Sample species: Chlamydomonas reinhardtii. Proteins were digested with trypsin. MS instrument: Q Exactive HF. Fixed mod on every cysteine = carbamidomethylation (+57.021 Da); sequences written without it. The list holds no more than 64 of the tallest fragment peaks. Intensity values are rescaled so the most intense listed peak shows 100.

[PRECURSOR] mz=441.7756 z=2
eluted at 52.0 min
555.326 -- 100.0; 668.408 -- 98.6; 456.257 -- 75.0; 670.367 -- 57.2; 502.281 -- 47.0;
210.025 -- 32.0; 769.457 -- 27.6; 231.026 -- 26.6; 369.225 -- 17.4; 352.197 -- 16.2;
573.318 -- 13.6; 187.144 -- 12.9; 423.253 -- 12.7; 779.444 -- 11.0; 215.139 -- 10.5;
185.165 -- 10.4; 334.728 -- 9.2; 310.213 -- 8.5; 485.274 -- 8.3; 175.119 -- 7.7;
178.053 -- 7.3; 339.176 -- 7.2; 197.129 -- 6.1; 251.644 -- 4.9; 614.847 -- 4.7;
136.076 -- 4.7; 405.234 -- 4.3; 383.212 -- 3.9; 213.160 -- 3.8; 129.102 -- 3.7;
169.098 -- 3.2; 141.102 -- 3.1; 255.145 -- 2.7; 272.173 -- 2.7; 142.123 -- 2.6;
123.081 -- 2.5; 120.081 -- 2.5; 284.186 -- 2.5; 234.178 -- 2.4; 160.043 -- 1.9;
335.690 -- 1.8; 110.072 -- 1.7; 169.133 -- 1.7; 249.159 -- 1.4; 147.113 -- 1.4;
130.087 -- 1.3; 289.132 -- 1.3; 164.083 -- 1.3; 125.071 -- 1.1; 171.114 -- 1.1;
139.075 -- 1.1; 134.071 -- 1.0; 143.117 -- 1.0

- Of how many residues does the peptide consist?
  A total of 8 residues.

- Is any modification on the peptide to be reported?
  No, nothing to report.

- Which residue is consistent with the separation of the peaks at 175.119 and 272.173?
  The gap comes to 97.054. The residue that fits is proline (P), residue mass 97.053.

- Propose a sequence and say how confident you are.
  {"LTIVSPPR": "99%"}

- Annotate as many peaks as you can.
  555.33  y5
668.41  y6
456.26  y4
769.46  y7
369.23  y3
352.20  y3-NH3
187.14  a2
215.14  b2
185.17  internal-IV-CO
310.21  b3-H2O
175.12  y1
197.13  b2-H2O
213.16  internal-IV
255.15  y2-NH3
272.17  y2

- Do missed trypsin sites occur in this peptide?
  None.